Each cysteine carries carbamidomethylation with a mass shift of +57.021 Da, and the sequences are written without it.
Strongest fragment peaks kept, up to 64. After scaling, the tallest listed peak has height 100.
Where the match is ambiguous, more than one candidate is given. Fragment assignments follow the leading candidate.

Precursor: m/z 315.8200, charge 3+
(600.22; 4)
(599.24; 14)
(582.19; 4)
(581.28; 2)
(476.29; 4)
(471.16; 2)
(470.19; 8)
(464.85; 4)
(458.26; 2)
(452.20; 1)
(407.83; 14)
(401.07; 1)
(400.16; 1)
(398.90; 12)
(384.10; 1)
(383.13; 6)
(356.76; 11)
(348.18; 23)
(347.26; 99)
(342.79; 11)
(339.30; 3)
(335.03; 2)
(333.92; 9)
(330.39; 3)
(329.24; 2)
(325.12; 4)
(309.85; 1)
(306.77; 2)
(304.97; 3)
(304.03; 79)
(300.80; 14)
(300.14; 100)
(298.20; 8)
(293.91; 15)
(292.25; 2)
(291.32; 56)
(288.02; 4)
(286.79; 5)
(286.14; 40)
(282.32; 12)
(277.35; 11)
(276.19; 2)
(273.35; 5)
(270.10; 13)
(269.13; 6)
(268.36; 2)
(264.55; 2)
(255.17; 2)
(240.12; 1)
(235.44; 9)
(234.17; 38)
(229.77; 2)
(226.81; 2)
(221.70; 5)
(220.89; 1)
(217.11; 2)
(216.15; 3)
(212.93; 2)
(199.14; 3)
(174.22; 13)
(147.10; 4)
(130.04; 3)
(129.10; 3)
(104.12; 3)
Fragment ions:
147.10: y(1) +K
234.17: y(2) +S
347.26: y(3) +I
174.22: y(3)++
476.29: y(4) +E
282.32: y(5)++ +S
339.30: y(6)++ +N
407.83: y(7)++ +H
269.13: b(2) +MH
383.13: b(3) +N
470.19: b(4) +S
235.44: b(4)++
599.24: b(5) +E
300.14: b(5)++
356.76: b(6)++ +I
129.10: y(1)-H2O
216.15: y(2)-H2O
458.26: y(4)-H2O
398.90: y(7)-H2O++
581.28: b(5)-H2O
291.32: b(5)-H2O++
384.10: b(3) isotope
471.16: b(4) isotope
600.22: b(5) isotope
Sequence: MHNSEISK
Probability correct: 0.99
Theoretical neutral mass: 944.4386 Da
Precursor mass error: -0.4 ppm
Explained intensity: 59%
Precursor neutral mass: 944.438 Da
Order not fixed by the main ion series: none

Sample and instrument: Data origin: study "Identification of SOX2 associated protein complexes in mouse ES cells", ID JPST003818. In terms of species, the sample is from Mus musculus. The sample: strain: E14 embryonic stem cells; material: whole-cell extract; genotype: stable expression of Flag-HA-tagged SOX2; treatment: pull-down bait: Flag-HA-SOX2; extract: tandem affinity purification (anti-Flag M2, anti-HA), SDS-PAGE gel band. The sample was digested using trypsin. The instrument was LTQ Orbitrap Velos Pro. Fragment tolerance: 0.5 m/z.